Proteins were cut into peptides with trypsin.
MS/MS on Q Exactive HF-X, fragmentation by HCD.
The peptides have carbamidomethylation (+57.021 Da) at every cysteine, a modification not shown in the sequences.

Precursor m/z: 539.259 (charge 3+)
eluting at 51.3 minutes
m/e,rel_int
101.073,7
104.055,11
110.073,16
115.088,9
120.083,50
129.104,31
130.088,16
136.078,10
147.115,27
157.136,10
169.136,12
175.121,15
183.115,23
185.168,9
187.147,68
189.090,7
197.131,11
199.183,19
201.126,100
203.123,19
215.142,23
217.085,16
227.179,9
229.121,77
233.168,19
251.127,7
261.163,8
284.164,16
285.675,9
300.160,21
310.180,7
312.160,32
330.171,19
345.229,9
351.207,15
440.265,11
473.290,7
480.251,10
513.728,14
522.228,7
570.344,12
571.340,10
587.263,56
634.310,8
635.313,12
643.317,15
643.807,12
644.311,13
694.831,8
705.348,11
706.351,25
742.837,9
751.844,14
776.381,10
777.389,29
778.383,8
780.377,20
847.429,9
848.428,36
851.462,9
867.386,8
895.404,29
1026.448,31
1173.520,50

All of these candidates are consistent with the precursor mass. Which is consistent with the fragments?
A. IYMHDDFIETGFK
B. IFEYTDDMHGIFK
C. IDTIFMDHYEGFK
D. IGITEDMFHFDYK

The answer is IDTIFMDHYEGFK, option C. Looking at matched b and y ions, we get 3 for A, 4 for B, 14 for C and 3 for D.

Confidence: very likely
Fragment ions: 104.055 is imm M; 110.073 is imm H; 120.083 is imm F; 129.104 is y1-H2O; 130.088 is y1-NH3; 136.078 is imm Y; 147.115 is y1; 187.147 is int(TI-CO); 189.090 is int(DT-CO); 197.131 is int(TI-H2O); 201.126 is a2; 215.142 is int(TI); 217.085 is int(DT); 229.121 is b2; 233.168 is int(IF-CO); 261.163 is int(IF); 312.160 is b3-H2O; 330.171 is b3; 351.207 is y3; 480.251 is y4; 513.728 is y8 2+; 587.263 is y9 2+; 643.317 is y5; 643.807 is y10 2+; 644.311 is y10 2+ 13C; 742.837 is y12-H2O 2+; 751.844 is y12 2+; 780.377 is y6; 895.404 is y7; 1026.448 is y8; 1173.520 is y9